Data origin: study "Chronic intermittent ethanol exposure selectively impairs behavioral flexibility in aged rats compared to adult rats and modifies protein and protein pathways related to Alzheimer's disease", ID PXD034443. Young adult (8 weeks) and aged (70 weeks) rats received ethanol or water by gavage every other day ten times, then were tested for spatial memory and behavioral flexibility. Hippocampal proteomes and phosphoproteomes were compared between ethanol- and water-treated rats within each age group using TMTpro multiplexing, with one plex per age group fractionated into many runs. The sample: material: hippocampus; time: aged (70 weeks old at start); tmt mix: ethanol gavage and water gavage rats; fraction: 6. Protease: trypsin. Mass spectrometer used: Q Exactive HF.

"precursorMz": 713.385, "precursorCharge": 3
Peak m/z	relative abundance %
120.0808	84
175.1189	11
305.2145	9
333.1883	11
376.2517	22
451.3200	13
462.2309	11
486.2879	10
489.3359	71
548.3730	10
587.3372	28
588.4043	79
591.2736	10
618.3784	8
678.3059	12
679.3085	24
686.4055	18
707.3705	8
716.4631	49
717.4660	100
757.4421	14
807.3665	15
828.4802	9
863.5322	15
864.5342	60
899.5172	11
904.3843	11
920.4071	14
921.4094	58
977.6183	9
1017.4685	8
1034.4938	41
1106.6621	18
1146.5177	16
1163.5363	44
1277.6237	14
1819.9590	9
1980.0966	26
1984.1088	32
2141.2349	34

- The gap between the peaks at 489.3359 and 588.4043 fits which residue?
  The residue matching the gap of 99.0684 is valine (V), residue mass 99.0684.

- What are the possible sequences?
  [+304.2071]-AIVQFLEINQSEEASR, probability 99%

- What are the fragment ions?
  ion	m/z
y1	175.1189
y3	333.1883
y4	462.2309
y5	591.2736
y6	678.3059
y8	920.4071
b1	376.2517
b2	489.3359
b3	588.4043
b4	716.4631
b5	863.5322
imm F	120.0808
intact tag	305.2145

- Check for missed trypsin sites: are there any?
  There are none.